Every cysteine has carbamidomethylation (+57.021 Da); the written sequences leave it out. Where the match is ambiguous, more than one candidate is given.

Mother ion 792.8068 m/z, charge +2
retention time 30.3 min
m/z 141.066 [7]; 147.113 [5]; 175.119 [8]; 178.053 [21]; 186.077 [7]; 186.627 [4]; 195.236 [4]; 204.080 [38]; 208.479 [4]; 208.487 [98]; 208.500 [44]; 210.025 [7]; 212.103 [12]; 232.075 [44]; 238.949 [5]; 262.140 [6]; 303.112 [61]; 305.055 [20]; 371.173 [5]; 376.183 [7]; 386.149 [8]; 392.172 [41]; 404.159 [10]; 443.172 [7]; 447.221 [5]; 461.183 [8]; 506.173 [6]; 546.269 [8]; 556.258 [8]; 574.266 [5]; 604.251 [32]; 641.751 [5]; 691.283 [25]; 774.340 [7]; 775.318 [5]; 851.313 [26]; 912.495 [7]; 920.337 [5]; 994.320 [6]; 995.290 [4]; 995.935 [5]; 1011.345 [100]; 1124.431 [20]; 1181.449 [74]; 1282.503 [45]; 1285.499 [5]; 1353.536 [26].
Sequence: CAATGICCSPDGCR, 99%
Chemical formula: C58H97N21O23S4
Calculated monoisotopic mass: 1583.5949 Da
Error: +2.6 ppm
Matched intensity: 67%
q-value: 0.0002
Organism: Mus musculus
Assigned peaks:
m/z 141.066 [7] unassigned; 147.113 [5] unassigned; 175.119 [8] y1; 178.053 [21] unassigned; 186.077 [7] unassigned; 186.627 [4] unassigned; 195.236 [4] unassigned; 204.080 [38] a2; 208.479 [4] unassigned; 208.487 [98] unassigned; 208.500 [44] unassigned; 210.025 [7] unassigned; 212.103 [12] unassigned; 232.075 [44] b2; 238.949 [5] unassigned; 262.140 [6] unassigned; 303.112 [61] b3; 305.055 [20] unassigned; 371.173 [5] unassigned; 376.183 [7] unassigned; 386.149 [8] b4-H2O; 392.172 [41] y3; 404.159 [10] b4; 443.172 [7] b5-H2O; 447.221 [5] unassigned; 461.183 [8] b5; 506.173 [6] y8++; 546.269 [8] a6; 556.258 [8] b6-H2O; 574.266 [5] b6; 604.251 [32] y5; 641.751 [5] y11++; 691.283 [25] y6; 774.340 [7] unassigned; 775.318 [5] unassigned; 851.313 [26] y7; 912.495 [7] unassigned; 920.337 [5] unassigned; 994.320 [6] y8-NH3; 995.290 [4] unassigned; 995.935 [5] unassigned; 1011.345 [100] y8; 1124.431 [20] y9; 1181.449 [74] y10; 1282.503 [45] y11; 1285.499 [5] unassigned; 1353.536 [26] y12.

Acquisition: The sample was prepared from Mus musculus. Experimental condition: material: cerebrospinal fluid. Protease: trypsin. Recorded with HCD fragmentation (instrument: Q Exactive HF).